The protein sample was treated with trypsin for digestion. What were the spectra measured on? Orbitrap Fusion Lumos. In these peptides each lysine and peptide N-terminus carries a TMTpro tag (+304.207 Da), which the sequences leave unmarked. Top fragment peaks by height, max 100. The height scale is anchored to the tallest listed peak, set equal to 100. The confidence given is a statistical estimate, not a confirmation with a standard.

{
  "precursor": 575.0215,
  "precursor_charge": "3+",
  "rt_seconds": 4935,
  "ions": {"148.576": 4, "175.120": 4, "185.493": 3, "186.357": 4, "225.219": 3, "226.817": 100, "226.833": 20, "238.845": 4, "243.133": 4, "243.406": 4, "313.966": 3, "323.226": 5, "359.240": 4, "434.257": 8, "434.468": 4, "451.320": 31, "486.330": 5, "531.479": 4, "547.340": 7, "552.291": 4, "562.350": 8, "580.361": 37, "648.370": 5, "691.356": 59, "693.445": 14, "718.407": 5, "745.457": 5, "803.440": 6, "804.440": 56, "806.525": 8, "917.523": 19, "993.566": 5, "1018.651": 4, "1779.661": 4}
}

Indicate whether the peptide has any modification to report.
No, nothing to report.

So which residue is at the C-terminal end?
K = lysine.

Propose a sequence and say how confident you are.
1. EAADIILLEK, confident

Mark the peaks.
ion	m/z
internal LE	243.133
b1	434.257
y1	451.320
y2-H2O	562.350
y2	580.361
b4	691.356
y3	693.445
b5	804.440
y4	806.525
b6	917.523

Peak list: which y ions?
y1, y2, y3 and y4.

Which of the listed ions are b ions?
b1, b4, b5 and b6.

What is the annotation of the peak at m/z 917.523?
m/z 917.523 is b6: the first 6 residues (EAADII), charge 1+.

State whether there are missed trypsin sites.
None present.